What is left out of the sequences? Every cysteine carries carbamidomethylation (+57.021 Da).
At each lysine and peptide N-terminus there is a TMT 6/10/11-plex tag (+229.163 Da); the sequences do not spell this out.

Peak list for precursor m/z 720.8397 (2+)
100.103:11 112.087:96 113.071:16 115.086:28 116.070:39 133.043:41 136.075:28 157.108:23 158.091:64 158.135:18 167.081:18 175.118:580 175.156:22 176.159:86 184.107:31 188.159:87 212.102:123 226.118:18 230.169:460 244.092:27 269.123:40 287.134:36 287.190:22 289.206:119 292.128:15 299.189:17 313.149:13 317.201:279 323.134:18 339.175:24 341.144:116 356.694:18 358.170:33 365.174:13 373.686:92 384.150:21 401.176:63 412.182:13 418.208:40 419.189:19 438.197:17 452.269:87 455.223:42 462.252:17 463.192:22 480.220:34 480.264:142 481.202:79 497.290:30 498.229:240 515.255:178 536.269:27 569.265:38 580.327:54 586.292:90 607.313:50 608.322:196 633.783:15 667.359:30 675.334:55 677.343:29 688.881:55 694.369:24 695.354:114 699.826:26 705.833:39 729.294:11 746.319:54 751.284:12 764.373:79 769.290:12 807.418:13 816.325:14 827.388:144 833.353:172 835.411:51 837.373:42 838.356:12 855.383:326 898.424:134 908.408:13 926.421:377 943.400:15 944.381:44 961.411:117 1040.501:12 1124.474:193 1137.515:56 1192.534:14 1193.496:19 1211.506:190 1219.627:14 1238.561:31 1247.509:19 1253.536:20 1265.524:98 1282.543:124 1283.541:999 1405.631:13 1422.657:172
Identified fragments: 175.118 y(1), 230.169 tag ion, 926.421 b(6), 855.383 b(5), 317.201 b(1), 498.229 y(4)-NH3, 608.322 b(3), 1124.474 y(9), 515.255 y(4), 833.353 y(7), 827.388 a(5), 480.264 b(2), 898.424 a(6), 212.102 internal PN, 289.206 a(1), 961.411 y(8), 341.144 internal PNE, 695.354 b(4), 112.087 immonium R-NH3, 586.292 y(5), 452.269 a(2), 158.091 y(1)-NH3, 401.176 y(3)-NH3, 1137.515 b(8), 746.319 y(6), 580.327 a(3), 944.381 y(8)-NH3, 837.373 b(5)-H2O, 133.043 immonium C(cam), 569.265 y(5)-NH3, 287.134 y(2)-NH3, 184.107 internal PN-CO, 667.359 a(4), 677.343 b(4)-H2O, 136.075 immonium Y, 244.092 internal NE, 157.108 y(1)-H2O, 323.134 internal PNE-H2O, 462.252 b(2)-H2O, 943.400 y(8)-H2O, 292.128 internal YQ, 816.325 y(7)-NH3, 412.182 internal APNE, 908.408 b(6)-H2O, 838.356 b(5)-NH3, 729.294 y(6)-NH3
Candidate: SYQSCAPNER, 0.99
Error: -1.2 ppm | Cleavages seen: 8 of 9 | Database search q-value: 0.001 | Protein: Uncharacterized protein (NEMVEDRAFT_v1g241995, A7S0I9) | Residues: 142-151 | Protein's organism: Nematostella vectensis | Termini: one end was not made by the enzyme | Order taken from the database: P7-N8

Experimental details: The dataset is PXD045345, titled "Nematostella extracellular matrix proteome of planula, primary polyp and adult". Organism of origin: Nematostella vectensis. Experimental condition: material: decellularized mesoglea (extracellular matrix). Cleavage enzyme: trypsin. For these measurements the instrument was Q Exactive.